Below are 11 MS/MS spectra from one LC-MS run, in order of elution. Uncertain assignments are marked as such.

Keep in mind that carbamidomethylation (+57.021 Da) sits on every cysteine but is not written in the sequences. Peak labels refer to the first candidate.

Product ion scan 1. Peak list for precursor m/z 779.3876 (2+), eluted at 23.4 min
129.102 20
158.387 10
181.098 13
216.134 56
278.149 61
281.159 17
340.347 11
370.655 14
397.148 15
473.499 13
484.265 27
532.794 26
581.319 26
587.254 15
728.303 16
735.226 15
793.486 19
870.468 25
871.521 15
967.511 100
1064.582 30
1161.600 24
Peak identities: [(129.102, "y1-H2O"), (216.134, "b2"), (397.148, "b3"), (484.265, "y9++"), (532.794, "y10++"), (581.319, "y11++"), (870.468, "y8"), (967.511, "y9"), (1064.582, "y10")]
Best match: SKT[Phospho]PPPPPQTAQTK (0.90)
Mass error: +0.4 ppm; Bonds covered: 5 of 13; Residues the ladder does not order: S1-K2, P7-K14

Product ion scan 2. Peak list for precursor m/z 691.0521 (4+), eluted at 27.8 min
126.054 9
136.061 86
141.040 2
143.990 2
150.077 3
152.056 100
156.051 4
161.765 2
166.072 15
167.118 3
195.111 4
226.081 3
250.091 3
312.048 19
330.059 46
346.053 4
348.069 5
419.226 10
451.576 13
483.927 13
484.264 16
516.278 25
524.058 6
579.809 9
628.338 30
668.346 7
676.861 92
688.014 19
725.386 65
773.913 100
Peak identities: [(167.118, "internal PP-CO"), (195.111, "internal PP"), (419.226, "y11+++"), (451.576, "y12+++"), (483.927, "y13+++"), (484.264, "y13+++ iso1"), (516.278, "y14+++"), (579.809, "y10++"), (628.338, "y11++"), (668.346, "y12-NH3++"), (676.861, "y12++"), (725.386, "y13++"), (773.913, "y14++")]
Best match: S[Phospho]HSGTS[Phospho]PDNTAPPPPPPRPQPSHSR (0.30); S[Phospho]HSGTSPDNT[Phospho]APPPPPPRPQPSHSR (0.10); S[Phospho]HS[Phospho]GTSPDNTAPPPPPPRPQPSHSR (0.05); S[Phospho]HSGT[Phospho]SPDNTAPPPPPPRPQPSHSR (0.05)
These differ only in where the modification sits.

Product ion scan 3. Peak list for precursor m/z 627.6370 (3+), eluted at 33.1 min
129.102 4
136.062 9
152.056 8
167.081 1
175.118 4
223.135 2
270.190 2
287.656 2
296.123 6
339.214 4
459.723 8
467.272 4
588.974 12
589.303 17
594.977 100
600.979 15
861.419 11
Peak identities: [(175.118, "y1"), (223.135, "y3++"), (270.190, "b2"), (287.656, "y4++"), (339.214, "b3-H3PO4"), (459.723, "y7++"), (467.272, "b4-H3PO4"), (594.977, "p-H3PO4+++")]
Best match: RLS[Phospho]QIGVENTEENRR (0.98)
Mass error: -0.5 ppm; Bonds covered: 5 of 14; Residues the ladder does not order: R1-L2, S3-E8, N9-E11, N13-R14

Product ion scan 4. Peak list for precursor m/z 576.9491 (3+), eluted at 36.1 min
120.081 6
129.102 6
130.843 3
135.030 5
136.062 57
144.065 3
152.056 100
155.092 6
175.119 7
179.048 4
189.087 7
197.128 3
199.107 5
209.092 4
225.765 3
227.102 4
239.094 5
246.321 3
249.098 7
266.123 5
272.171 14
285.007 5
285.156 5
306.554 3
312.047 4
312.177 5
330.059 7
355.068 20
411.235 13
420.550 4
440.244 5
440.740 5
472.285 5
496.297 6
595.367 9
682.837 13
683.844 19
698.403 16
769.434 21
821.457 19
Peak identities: [(175.119, "y1"), (189.087, "a2"), (312.177, "y2"), (411.235, "y7++"), (496.297, "y4"), (595.367, "y5"), (821.457, "y7")]
Best match: DTGKT[Phospho]PVEPEVAIHR (0.85); DT[Phospho]GKTPVEPEVAIHR (0.05)
These differ only in where the modification sits.
Mass error: +0.6 ppm; Bonds covered: 5 of 14; Residues the ladder does not order: D1-E8, P9-E10, A12-I13

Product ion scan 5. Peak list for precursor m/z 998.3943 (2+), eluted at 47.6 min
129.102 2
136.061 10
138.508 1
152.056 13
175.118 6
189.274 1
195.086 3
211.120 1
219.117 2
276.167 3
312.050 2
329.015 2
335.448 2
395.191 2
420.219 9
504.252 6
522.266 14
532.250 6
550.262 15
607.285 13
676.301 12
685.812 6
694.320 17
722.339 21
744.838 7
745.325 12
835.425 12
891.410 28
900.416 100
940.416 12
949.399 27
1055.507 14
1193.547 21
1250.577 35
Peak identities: [(175.118, "y1"), (276.167, "y2"), (395.191, "b4-H2O"), (420.219, "y4"), (522.266, "a5"), (532.250, "b5-H2O"), (550.262, "b5"), (607.285, "b6"), (676.301, "b7-H3PO4"), (722.339, "y7"), (835.425, "y8"), (949.399, "p-H3PO4++"), (1055.507, "y10")]
Best match: [Gln->pyro-Glu]-QSLTHGS[Phospho]S[Phospho]GYINSTGSTR (0.90)
Mass error: -1.6 ppm; Bonds covered: 8 of 17; Residues the ladder does not order: Q1-H5, G9-Y10, N12-T14, G15-S16

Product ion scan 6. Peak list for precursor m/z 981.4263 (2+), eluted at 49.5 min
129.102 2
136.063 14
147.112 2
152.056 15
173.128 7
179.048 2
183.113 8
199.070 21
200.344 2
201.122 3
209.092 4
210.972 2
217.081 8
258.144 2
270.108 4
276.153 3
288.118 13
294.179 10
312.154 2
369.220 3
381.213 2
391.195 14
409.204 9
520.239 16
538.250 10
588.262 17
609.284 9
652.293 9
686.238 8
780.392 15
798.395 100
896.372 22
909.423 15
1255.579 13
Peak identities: [(129.102, "y1-H2O"), (147.112, "y1"), (173.128, "internal LS-CO"), (183.113, "internal LS-H2O"), (199.070, "internal SE-H2O"), (201.122, "internal LS"), (209.092, "b2"), (217.081, "internal SE"), (258.144, "y2-H2O"), (270.108, "internal SEA-H2O"), (276.153, "y2"), (288.118, "internal SEA"), (294.179, "a3"), (381.213, "a4"), (391.195, "b4-H2O"), (409.204, "b4"), (520.239, "b5-H2O"), (538.250, "b5"), (588.262, "y6-H3PO4"), (609.284, "b6"), (686.238, "y6"), (798.395, "y8-H3PO4"), (896.372, "y8"), (1255.579, "y12-H3PO4")]
Best match: [Gln->pyro-Glu]-QPLSEASNQQPLS[Phospho]GGEEK (0.90)
Mass error: -1.8 ppm; Bonds covered: 8 of 17; Residues the ladder does not order: Q1-P2, L3-S4, S7-Q10, P11-L12, S13-E16

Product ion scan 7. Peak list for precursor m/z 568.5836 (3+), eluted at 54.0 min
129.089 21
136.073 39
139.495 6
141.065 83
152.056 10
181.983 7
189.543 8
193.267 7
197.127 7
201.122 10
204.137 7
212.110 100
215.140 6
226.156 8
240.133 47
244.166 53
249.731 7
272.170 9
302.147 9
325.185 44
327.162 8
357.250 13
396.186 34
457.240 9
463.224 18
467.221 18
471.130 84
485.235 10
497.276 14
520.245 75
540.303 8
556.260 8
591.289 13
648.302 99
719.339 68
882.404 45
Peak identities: no assignments
Best match: unknown

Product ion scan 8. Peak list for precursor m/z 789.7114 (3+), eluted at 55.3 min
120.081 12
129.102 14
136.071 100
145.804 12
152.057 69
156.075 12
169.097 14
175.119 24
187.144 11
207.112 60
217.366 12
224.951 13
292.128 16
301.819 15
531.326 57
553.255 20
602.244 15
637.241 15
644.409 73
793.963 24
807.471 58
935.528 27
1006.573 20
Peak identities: [(175.119, "y1"), (207.112, "a2"), (292.128, "b3"), (531.326, "y5"), (553.255, "b11-H3PO4++"), (602.244, "b11++"), (644.409, "y6"), (807.471, "y7"), (935.528, "y8"), (1006.573, "y9")]
Best match: YAGALRAS[Phospho]GEM[Oxidation]ASAQYITAALR (0.85)
Mass error: +1.4 ppm; Bonds covered: 8 of 21; Residues the ladder does not order: Y1-G3, A4-M11, A12-S13, T18-L21

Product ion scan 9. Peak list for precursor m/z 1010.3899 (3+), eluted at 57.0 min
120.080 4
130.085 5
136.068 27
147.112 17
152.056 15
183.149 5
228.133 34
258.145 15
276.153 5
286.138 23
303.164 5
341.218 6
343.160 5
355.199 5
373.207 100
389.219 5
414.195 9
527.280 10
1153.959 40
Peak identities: [(120.080, "F immonium"), (130.085, "y1-NH3"), (147.112, "y1"), (228.133, "internal VQ"), (258.145, "a3"), (276.153, "y2"), (286.138, "b3"), (341.218, "internal VQL"), (343.160, "internal DVQ"), (355.199, "y3-H2O"), (373.207, "y3"), (389.219, "internal QLF"), (414.195, "b4"), (527.280, "b5")]
Best match: ADVQLFMDDDSYSHHS[Phospho]GLEY[Phospho]ADPEK (0.15); ADVQLFMDDDSYS[Phospho]HHS[Phospho]GLEYADPEK (0.10); ADVQLFMDDDS[Phospho]YSHHS[Phospho]GLEYADPEK (0.10); ADVQLFMDDDSYS[Phospho]HHSGLEY[Phospho]ADPEK (0.10)
These differ only in where the modification sits.

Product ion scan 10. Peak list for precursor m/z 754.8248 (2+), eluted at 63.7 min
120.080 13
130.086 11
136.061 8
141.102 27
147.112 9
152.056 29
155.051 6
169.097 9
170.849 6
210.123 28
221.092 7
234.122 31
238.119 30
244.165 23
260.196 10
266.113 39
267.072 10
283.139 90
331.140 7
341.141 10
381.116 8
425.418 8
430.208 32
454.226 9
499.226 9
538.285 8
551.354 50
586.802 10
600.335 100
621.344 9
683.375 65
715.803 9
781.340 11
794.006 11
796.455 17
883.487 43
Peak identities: [(120.080, "F immonium"), (130.086, "y1-NH3"), (147.112, "y1"), (169.097, "b2-H3PO4"), (260.196, "y2"), (267.072, "b2"), (283.139, "b3-H3PO4"), (341.141, "internal PNE"), (381.116, "b3"), (430.208, "b4-H3PO4"), (454.226, "internal PNEI"), (600.335, "y5"), (683.375, "y6-H3PO4"), (781.340, "y6"), (796.455, "y7-H3PO4"), (883.487, "y8-H3PO4")]
Best match: S[Phospho]VNFSLT[Phospho]PNEIK (0.99)
Mass error: -0.7 ppm; Bonds covered: 6 of 11; Residues the ladder does not order: S1-V2, F4-L6, P8-E10

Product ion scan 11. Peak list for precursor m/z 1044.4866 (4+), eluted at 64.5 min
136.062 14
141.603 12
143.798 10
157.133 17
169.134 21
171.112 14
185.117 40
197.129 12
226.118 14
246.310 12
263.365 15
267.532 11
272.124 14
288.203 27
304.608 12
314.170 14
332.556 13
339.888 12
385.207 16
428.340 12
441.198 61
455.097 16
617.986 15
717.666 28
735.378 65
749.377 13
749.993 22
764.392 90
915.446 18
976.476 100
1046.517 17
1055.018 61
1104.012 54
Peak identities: [(157.133, "a2"), (272.124, "internal AEA"), (288.203, "y2"), (314.170, "b3"), (385.207, "b4"), (441.198, "internal PVED"), (749.993, "y19+++"), (764.392, "y6"), (976.476, "y8"), (1104.012, "y20-H3PO4++")]
Best match: LAEAPSPAPTPSPTPVEDLGPQTSTS[Phospho]PGRLS[Phospho]PDFAEELR (0.25); LAEAPSPAPTPSPTPVEDLGPQTS[Phospho]TSPGRLS[Phospho]PDFAEELR (0.05)
These differ only in where the modification sits.

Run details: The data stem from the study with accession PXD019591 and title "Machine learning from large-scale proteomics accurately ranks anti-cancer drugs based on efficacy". Sample species: Homo sapiens. Urea lysis, trypsin digestion, Oasis HLB desalting, TiO2 phosphopeptide enrichment; LC-MS/MS on Dionex UltiMate 3000 with Q Exactive Plus, 60 min gradient, data-dependent HCD acquisition. Recorded for this sample: material: cancer cell line. Protein cleavage by trypsin. The measurements were made on Q Exactive Plus.